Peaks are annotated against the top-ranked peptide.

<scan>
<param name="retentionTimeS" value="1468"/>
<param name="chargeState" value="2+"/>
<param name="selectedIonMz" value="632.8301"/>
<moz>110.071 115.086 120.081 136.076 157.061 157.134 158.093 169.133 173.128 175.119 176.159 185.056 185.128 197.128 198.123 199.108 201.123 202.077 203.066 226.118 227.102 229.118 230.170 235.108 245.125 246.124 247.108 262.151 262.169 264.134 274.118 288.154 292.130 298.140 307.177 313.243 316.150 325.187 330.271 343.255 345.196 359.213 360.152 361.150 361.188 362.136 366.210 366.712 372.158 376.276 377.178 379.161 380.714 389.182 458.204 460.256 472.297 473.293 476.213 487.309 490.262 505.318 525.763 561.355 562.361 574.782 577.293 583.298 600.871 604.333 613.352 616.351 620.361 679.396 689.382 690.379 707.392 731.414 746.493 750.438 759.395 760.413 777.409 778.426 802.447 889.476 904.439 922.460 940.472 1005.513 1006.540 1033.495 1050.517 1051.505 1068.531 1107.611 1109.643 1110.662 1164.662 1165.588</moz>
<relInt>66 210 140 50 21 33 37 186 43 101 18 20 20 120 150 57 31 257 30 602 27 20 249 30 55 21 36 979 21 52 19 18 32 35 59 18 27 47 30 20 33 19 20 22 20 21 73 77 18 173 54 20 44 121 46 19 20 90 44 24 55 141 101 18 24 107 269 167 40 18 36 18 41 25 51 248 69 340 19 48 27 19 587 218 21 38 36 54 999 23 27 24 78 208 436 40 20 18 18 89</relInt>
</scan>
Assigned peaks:
175.119,y1 +R
262.151,y2 +S
377.178,y3 +D
490.262,y4 +L
577.293,y5 +S
690.379,y6 +L
777.409,y7 +S
940.472,y8 +Y
1068.531,y9 +Q
1165.588,y10 +P
583.298,y10^2+
197.128,b2 +VP
325.187,b3 +Q
158.093,y1-NH3
245.125,y2-NH3
360.152,y3-NH3
759.395,y7-H2O
922.460,y8-H2O
1050.517,y9-H2O
1051.505,y9-NH3
525.763,y9-H2O^2+
574.782,y10-NH3^2+
307.177,b3-H2O
169.133,a2
173.128,internal SL-CO
185.056,internal DS-H2O
198.123,internal PQ-CO
201.123,internal SL
203.066,internal DS
226.118,internal PQ
229.118,internal LD
264.134,internal QY-CO
288.154,internal SLS
292.130,internal QY
298.140,internal SLD-H2O
316.150,internal SLD
361.150,internal QYS-H2O
379.161,internal QYS
389.182,internal PQY
476.213,internal PQYS
136.076,Imm-Y
Rank 1: VPQYSLSLDSR
Assignment confidence: 99%
Explained intensity: 66%
Bonds covered: 10 of 10
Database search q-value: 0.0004
Precursor neutral mass: 1263.646 Da
Residues the ladder does not order: none

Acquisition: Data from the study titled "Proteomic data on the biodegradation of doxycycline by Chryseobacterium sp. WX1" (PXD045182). Material from Chryseobacterium sp. P567 was analysed. Conditions of this sample: strain: WX1; material: cells; time: 24 h; medium: doxycycline degradation medium. Digestion of the proteins employed trypsin. Instrument = Orbitrap Exploris 480; fragmentation = HCD.